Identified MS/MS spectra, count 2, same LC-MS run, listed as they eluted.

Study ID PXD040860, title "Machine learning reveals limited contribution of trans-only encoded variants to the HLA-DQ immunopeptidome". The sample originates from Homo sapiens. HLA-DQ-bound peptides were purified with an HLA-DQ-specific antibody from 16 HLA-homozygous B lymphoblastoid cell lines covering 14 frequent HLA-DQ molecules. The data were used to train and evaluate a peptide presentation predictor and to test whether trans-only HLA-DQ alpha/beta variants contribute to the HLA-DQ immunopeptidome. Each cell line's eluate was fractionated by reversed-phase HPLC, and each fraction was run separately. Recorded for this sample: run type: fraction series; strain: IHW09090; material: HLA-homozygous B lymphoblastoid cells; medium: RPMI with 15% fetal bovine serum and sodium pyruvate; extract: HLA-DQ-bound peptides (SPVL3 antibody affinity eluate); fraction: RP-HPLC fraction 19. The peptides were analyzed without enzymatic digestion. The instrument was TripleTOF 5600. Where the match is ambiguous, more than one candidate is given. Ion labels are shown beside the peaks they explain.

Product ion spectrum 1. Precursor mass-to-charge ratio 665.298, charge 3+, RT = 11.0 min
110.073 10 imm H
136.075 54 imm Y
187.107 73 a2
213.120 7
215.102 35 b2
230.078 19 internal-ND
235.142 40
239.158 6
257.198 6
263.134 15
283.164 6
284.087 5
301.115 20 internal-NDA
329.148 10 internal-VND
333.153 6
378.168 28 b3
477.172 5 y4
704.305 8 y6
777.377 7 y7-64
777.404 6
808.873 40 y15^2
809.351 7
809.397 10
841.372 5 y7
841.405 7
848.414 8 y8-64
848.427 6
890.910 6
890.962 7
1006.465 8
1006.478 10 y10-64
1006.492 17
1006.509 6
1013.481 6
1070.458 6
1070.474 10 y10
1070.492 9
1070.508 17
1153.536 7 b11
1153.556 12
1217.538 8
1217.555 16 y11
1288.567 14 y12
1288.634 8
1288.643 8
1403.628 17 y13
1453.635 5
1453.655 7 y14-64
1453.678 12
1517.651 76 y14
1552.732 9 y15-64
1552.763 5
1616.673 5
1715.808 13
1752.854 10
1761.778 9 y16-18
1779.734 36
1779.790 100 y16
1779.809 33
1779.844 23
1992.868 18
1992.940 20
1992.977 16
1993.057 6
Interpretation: DVYVNDAFGTAHRAHSSM[Oxidation] [90%]; or DVYVNDAFGTAHRAH[Oxidation]SSM [10%]
Bonds covered: 10 of 17

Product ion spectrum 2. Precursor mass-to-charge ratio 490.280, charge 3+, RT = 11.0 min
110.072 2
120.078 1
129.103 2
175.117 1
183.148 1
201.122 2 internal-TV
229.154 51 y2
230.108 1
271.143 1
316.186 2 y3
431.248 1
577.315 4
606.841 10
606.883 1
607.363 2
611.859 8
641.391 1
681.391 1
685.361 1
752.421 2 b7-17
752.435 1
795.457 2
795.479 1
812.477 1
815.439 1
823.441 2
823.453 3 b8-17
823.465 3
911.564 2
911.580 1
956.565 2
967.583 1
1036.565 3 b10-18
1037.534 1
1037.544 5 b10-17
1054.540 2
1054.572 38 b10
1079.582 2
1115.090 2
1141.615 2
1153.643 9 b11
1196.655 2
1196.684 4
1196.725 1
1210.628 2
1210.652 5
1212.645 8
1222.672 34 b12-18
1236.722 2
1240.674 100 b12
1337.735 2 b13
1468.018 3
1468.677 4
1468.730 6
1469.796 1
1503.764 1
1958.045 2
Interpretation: AGTVRRQAVDVSPL [90%]
Bonds covered: 4 of 13